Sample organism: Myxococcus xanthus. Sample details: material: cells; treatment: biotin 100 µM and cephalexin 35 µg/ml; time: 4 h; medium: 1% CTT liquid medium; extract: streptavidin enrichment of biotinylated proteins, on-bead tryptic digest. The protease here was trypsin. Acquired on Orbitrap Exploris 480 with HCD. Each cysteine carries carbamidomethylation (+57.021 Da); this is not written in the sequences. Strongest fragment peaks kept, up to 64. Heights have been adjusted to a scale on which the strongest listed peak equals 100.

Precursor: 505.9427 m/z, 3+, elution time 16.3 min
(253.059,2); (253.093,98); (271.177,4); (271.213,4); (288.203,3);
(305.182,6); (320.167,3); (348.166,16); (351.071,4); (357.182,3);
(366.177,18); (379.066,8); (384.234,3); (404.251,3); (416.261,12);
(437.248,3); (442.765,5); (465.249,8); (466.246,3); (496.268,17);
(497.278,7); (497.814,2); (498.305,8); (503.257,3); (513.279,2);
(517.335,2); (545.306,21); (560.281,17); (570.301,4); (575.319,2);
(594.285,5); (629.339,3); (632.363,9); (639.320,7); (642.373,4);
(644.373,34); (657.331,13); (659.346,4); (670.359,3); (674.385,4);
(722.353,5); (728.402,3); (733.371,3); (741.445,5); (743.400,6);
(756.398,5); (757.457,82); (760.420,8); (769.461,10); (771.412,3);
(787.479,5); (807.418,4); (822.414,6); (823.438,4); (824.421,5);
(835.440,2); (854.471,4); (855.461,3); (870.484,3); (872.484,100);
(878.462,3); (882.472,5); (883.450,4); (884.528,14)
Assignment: RVQEGSVQDLVSAK
Est. probability: 90%
Mods: none
Elemental formula: C63H110N20O23
Calculated monoisotopic mass: 1514.8053 Da
Precursor error: +0.7 ppm
Explained intensity: 13%
Cleavages seen: 9 of 13
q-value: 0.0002
Taxon: Myxococcus xanthus
Observed mass: 1514.806 Da
Residues whose order the peaks leave open: R1-Q3, S12-K14
Peak assignments:
(253.059,2) [unknown]; (253.093,98) [unknown]; (271.177,4) [unknown]; (271.213,4) [unknown]; (288.203,3) [unknown];
(305.182,6) [y3]; (320.167,3) [b6-H2O 2+]; (348.166,16) [unknown]; (351.071,4) [unknown]; (357.182,3) [unknown];
(366.177,18) [unknown]; (379.066,8) [unknown]; (384.234,3) [b3]; (404.251,3) [y4]; (416.261,12) [unknown];
(437.248,3) [unknown]; (442.765,5) [unknown]; (465.249,8) [y9-NH3 2+]; (466.246,3) [unknown]; (496.268,17) [unknown];
(497.278,7) [unknown]; (497.814,2) [unknown]; (498.305,8) [unknown]; (503.257,3) [unknown]; (513.279,2) [b4];
(517.335,2) [y5]; (545.306,21) [unknown]; (560.281,17) [unknown]; (570.301,4) [b5]; (575.319,2) [unknown];
(594.285,5) [unknown]; (629.339,3) [a6]; (632.363,9) [y6]; (639.320,7) [b6-H2O]; (642.373,4) [unknown];
(644.373,34) [unknown]; (657.331,13) [b6]; (659.346,4) [unknown]; (670.359,3) [unknown]; (674.385,4) [unknown];
(722.353,5) [unknown]; (728.402,3) [a7]; (733.371,3) [unknown]; (741.445,5) [unknown]; (743.400,6) [y7-NH3];
(756.398,5) [b7]; (757.457,82) [unknown]; (760.420,8) [y7]; (769.461,10) [unknown]; (771.412,3) [unknown];
(787.479,5) [unknown]; (807.418,4) [unknown]; (822.414,6) [unknown]; (823.438,4) [unknown]; (824.421,5) [unknown];
(835.440,2) [unknown]; (854.471,4) [unknown]; (855.461,3) [unknown]; (870.484,3) [unknown]; (872.484,100) [unknown];
(878.462,3) [unknown]; (882.472,5) [unknown]; (883.450,4) [unknown]; (884.528,14) [unknown]
Probable co-eluting peptide: HDLVEQLR (2+), giving 253.093 [b2] | 288.203 [y2] | 366.177 [b3] | 416.261 [y3] | 545.306 [y4] | 594.285 [b5] | 644.373 [y5] | 722.353 [b6] | 757.457 [y6] | 872.484 [y7]